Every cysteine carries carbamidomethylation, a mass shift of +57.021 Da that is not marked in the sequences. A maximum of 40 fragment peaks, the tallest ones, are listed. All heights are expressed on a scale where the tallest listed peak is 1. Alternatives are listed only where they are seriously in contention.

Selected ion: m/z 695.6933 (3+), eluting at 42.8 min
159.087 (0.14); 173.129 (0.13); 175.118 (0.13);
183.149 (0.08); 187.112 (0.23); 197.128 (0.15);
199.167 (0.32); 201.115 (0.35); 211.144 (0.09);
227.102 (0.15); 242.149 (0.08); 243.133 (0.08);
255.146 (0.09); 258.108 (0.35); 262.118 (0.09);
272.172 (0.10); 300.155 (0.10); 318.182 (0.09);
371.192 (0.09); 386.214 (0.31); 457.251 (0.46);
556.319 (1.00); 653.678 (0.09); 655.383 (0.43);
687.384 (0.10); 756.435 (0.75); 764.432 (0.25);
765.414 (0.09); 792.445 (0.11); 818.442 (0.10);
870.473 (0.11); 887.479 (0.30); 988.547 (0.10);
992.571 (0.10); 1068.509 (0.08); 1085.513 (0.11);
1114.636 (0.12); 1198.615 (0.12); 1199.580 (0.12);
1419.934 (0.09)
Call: AGELSAAELENLMTVVANPR (likely, 70%); or AGEISAAELENLMTVVANPR (unlikely, 30%)
I/L variants: identical fragment masses.
Measured neutral mass: 2084.058 Da
Peak identities, taking the likeliest candidate:
159.087 (0.14) = unknown; 173.129 (0.13) = unknown; 175.118 (0.13) = y_1;
183.149 (0.08) = unknown; 187.112 (0.23) = unknown; 197.128 (0.15) = unknown;
199.167 (0.32) = unknown; 201.115 (0.35) = unknown; 211.144 (0.09) = unknown;
227.102 (0.15) = unknown; 242.149 (0.08) = unknown; 243.133 (0.08) = internal EL;
255.146 (0.09) = y_2-NH3; 258.108 (0.35) = b_3; 262.118 (0.09) = unknown;
272.172 (0.10) = y_2; 300.155 (0.10) = internal GEL; 318.182 (0.09) = unknown;
371.192 (0.09) = b_4; 386.214 (0.31) = y_3; 457.251 (0.46) = y_4;
556.319 (1.00) = y_5; 653.678 (0.09) = unknown; 655.383 (0.43) = y_6;
687.384 (0.10) = unknown; 756.435 (0.75) = y_7; 764.432 (0.25) = unknown;
765.414 (0.09) = unknown; 792.445 (0.11) = unknown; 818.442 (0.10) = unknown;
870.473 (0.11) = unknown; 887.479 (0.30) = y_8; 988.547 (0.10) = unknown;
992.571 (0.10) = unknown; 1068.509 (0.08) = unknown; 1085.513 (0.11) = b_11;
1114.636 (0.12) = unknown; 1198.615 (0.12) = unknown; 1199.580 (0.12) = unknown;
1419.934 (0.09) = unknown

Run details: The origin of the sample is Musa AAB Group. Sample conditions: material: fruit pulp; extract: phenol extraction, ammonium acetate precipitation, tryptic digest. Proteins were proteolysed with trypsin. Measurements were performed with Q Exactive as the instrument.